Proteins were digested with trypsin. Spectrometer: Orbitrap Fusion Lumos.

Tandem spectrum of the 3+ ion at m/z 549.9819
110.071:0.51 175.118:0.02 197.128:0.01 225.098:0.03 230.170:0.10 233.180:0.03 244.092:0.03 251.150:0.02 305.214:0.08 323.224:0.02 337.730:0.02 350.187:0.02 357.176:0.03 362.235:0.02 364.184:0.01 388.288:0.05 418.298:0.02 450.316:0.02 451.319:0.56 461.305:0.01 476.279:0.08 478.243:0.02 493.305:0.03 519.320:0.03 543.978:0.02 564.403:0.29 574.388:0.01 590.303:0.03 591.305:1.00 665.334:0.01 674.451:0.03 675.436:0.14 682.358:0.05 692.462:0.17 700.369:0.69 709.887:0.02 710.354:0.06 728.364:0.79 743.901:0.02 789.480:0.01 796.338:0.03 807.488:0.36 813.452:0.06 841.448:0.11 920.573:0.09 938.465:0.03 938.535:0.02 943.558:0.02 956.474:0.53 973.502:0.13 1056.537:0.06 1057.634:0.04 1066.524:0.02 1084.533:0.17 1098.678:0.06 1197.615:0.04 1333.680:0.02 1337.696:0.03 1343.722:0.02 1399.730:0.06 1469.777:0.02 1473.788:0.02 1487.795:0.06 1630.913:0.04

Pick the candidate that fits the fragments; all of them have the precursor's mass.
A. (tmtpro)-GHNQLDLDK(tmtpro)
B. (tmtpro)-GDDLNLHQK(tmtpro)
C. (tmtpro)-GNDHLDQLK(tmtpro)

Answer: C ((tmtpro)-GNDHLDQLK(tmtpro)).

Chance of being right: 0.99
Marked peaks: b(3) (591.305); b(4) (728.364); a(4) (700.369); y(1) (451.319); b(6) (956.474); imm(H) (110.071); y(4) (807.488); y(2) (564.403); b(7) (1084.533); y(3) (692.462); y(3)-NH3 (675.436); b(5) (841.448); y(5) (920.573); whole tag (305.214); b(2) (476.279); a(7) (1056.537); a(5) (813.452); b(4)-H2O (710.354); b(8) (1197.615); y(6) (1057.634); b(6)-H2O (938.465); b(8)-H2O^2+ (590.303); y(3)-H2O (674.451); int(DQ) (244.092); int(LDQ) (357.176); parent-H2O^3+ (543.978); int(HL) (251.150); b(1) (362.235); b(7)-H2O (1066.524); y(4)-H2O (789.480)